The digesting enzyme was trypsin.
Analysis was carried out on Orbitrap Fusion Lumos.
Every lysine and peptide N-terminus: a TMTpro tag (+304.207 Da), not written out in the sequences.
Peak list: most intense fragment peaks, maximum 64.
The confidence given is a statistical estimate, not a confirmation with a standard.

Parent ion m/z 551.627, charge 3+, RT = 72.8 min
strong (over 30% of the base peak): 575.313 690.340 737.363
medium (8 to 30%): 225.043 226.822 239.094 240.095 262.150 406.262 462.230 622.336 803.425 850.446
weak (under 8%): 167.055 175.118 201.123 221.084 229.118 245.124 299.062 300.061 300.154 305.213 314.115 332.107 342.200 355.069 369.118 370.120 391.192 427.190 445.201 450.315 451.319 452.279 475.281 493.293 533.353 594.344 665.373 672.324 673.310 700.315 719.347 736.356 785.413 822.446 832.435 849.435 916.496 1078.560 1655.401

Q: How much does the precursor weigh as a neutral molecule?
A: Multiplying (m/z − 1.00728) by 3 gives a neutral mass of 1651.859 Da.

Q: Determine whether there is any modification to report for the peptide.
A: No, none.

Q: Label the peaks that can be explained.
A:
y1: 175.118
y2: 262.150
y3: 391.192
y4: 462.230
y5: 575.313
y6: 690.340
y7: 803.425
b1: 406.262
b2: 493.293
b3: 622.336
b4: 737.363
b5: 850.446
b7: 1078.560
y2-NH3: 245.124
y4-NH3: 445.201
y6-H2O: 672.324
y6-NH3: 673.310
y7-H2O: 785.413
b2-H2O: 475.281
b4-H2O: 719.347
b5-H2O: 832.435
a3: 594.344
a5: 822.446
DL-CO internal: 201.123
DL internal: 229.118
DLA internal: 300.154
SED internal: 332.107
DLL internal: 342.200
intact tag: 305.213

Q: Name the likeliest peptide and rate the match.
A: TSEDLLDLAESR [secure, 99%]

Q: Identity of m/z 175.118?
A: You are looking at y1 at m/z 175.118, which corresponds to the last residue (R), charge 1+.

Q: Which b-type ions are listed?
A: b1, b2, b3, b4, b5 and b7.

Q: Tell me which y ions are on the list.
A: y1, y2, y3, y4, y5, y6 and y7.

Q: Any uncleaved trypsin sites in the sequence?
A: None were missed.